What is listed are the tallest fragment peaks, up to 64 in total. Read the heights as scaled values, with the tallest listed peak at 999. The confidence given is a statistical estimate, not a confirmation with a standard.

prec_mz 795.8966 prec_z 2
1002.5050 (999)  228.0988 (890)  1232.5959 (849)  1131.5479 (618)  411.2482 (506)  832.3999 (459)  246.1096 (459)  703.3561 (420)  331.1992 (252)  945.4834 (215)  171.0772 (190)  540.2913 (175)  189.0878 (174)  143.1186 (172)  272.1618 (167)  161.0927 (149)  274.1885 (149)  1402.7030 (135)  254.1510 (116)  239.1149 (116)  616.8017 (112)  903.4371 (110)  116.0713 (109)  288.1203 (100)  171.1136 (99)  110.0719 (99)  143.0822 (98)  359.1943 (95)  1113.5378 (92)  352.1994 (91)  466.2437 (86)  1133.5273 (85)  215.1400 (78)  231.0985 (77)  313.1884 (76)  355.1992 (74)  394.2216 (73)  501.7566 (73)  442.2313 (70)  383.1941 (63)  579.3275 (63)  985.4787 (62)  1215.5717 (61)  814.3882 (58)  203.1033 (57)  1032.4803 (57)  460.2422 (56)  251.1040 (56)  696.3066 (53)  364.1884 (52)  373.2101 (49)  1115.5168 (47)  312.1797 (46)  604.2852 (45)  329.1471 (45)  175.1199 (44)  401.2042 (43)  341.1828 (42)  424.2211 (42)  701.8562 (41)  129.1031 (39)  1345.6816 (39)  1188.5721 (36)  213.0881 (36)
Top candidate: STGLTEGLEYEHRV - confident
PTMs: none
Molecular formula: C68H107N19O25
Calculated mass: 1589.7686 Da
Error: +6.3 ppm
Share of listed intensity explained: 85%
Cleavages seen: 11 of 13
Neutral mass: 1589.779 Da
Matched peaks:
immonium H 110.0719
int. GL-CO 143.1186
a2 161.0927
b2-H2O 171.0772
int. GL 171.1136
b2 189.0878
int. TE-CO 203.1033
int. TE-H2O 213.0881
int. LT 215.1400
b3-H2O 228.0988
int. TE 231.0985
b3 246.1096
int. TGL-H2O 254.1510
int. TGL 272.1618
y2 274.1885
int. TEG 288.1203
a4 331.1992
b4-H2O 341.1828
b4 359.1943
int. TGLT 373.2101
y3-NH3 394.2216
int. GLTE 401.2042
y3 411.2482
b5-H2O 442.2313
b5 460.2422
y8^2 501.7566
y4 540.2913
y10^2 616.8017
y12^2 701.8562
y5 703.3561
y6-H2O 814.3882
y6 832.3999
y7 945.4834
y8-NH3 985.4787
y8 1002.5050
y9-H2O 1113.5378
y9 1131.5479
y10-NH3 1215.5717
y10 1232.5959
y11 1345.6816
y12 1402.7030

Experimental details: Organism: Homo sapiens. The sample: clinical group: histologically normal; time: adult; material: heart; extract: basic reversed-phase peptide fractionation; method: basic reversed-phase fractionation, LTQ Orbitrap Velos; fraction: 24. Fragmented using HCD.